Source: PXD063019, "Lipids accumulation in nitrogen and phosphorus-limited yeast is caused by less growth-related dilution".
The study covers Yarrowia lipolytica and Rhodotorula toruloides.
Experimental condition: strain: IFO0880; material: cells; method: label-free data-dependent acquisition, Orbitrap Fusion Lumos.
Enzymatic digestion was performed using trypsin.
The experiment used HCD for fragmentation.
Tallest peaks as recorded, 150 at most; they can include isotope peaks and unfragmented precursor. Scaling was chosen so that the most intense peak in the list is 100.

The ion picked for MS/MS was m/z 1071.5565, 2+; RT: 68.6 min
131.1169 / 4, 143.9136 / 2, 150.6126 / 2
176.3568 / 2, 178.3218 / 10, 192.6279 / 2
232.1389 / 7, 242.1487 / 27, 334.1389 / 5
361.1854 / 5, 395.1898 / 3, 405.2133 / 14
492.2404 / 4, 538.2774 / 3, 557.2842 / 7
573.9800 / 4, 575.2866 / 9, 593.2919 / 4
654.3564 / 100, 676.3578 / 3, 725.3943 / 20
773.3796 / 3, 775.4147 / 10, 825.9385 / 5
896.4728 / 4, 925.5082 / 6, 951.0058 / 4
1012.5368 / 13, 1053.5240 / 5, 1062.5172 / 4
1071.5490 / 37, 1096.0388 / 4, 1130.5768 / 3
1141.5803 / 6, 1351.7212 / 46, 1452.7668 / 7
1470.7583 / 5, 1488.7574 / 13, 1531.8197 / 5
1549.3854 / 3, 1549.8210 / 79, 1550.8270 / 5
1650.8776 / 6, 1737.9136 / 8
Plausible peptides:
* LQYSTPTPLESSLAPPVEGR, probability 99%
Modifications: none
Molecular formula: C95H152N24O32
Calculated monoisotopic mass: 2141.1004 Da
Cleavages seen: 13 of 19
Precursor neutral mass: 2141.098 Da
Residues the ladder does not order: L1-Q2, P8-L9, S12-L13, P15-V17, G19-R20
Marked peaks:
| m/z | ion |
|---|---|
| 232.1389 | y2 |
| 361.1854 | y3 |
| 654.3564 | y6 |
| 725.3943 | y7 |
| 925.5082 | y9 |
| 1012.5368 | y10 |
| 1141.5803 | y11 |
| 1351.7212 | y13 |
| 676.3578 | y13++ |
| 1452.7668 | y14 |
| 1549.8210 | y15 |
| 775.4147 | y15++ |
| 1650.8776 | y16 |
| 825.9385 | y16++ |
| 1737.9136 | y17 |
| 242.1487 | b2 |
| 405.2133 | b3 |
| 492.2404 | b4 |
| 593.2919 | b5 |
| 1130.5768 | b10 |
| 1488.7574 | b14 |
| 1531.8197 | y15-H2O |
| 575.2866 | b5-H2O |
| 773.3796 | b7-H2O |
| 1470.7583 | b14-H2O |
| 1550.8270 | y15 isotope |